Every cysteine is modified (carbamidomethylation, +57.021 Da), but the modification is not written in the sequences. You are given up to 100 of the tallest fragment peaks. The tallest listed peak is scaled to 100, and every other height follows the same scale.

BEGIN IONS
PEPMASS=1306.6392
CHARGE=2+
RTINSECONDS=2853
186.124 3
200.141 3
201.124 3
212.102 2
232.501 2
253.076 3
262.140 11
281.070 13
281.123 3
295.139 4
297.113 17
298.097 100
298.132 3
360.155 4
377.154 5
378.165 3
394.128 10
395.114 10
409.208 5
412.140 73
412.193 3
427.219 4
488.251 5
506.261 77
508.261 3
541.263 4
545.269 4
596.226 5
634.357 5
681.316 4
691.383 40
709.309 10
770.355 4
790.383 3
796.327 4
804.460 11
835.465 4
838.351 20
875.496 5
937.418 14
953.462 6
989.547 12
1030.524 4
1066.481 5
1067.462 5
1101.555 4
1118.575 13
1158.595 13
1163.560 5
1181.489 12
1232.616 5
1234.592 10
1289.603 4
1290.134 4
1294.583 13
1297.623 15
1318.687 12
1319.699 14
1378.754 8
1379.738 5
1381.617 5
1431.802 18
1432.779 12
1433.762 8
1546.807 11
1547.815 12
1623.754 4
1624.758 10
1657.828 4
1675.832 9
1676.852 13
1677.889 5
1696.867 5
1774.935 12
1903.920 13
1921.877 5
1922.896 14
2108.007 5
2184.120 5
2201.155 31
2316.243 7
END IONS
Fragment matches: y2 +DK at 262.140, y3 +F at 409.208, y4 +P at 506.261, y5 +K at 634.357, y6 +G at 691.383, y7 +I at 804.460, y8 +A at 875.496, y9 +N at 989.547, y10 +E at 1118.575, y12 +SL at 1318.687, y13 +L at 1431.802, y14 +D at 1546.807, y15 +E at 1675.832, y16 +V at 1774.935, y20 at 2201.155, b2 +CH at 298.097, b3 +N at 412.140, b5 +PS at 596.226, b6 +L at 709.309, b7 +E at 838.351, b8 +V at 937.418, b9 +E at 1066.481, b10 +D at 1181.489, b11 +L at 1294.583, b12 +S at 1381.617, b14 +LE at 1623.754, b17 +NAI at 1921.877, y4-H2O at 488.251, y10-NH3 at 1101.555, y15-H2O at 1657.828, y20-NH3 at 2184.120, b3-H2O at 394.128, b3-NH3 at 395.114, b17-H2O at 1903.920, a6 at 681.316, precursor-H2O++ at 1297.623, int GK at 186.124, int SL at 201.124, int NP at 212.102, int PFD at 360.155, int PSLE at 427.219, y12 isotope at 1319.699, y14 isotope at 1547.815
ID: CHNPSLEVEDLSLENAIGKPFDK
Confidence: 99%
Alternative assignments: none found
Chemical formula: C113H178N30O39S
Source protein: DNA repair endonuclease XPF (ERCC4, Q92889)
Location: 242-264
Species: Homo sapiens
Order taken from the database: C1-H2, P4-S5, D22-K23

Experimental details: Species sampled: Homo sapiens. Sample conditions: strain: HEK293T; material: cells; treatment: paclitaxel (mitotic arrest); time: mitosis; medium: DMEM with 10% fetal bovine serum; extract: anti-FLAG immunoprecipitation, in-gel digest. The peptides result from digestion with trypsin. Instrument and fragmentation method: Q Exactive HF, HCD.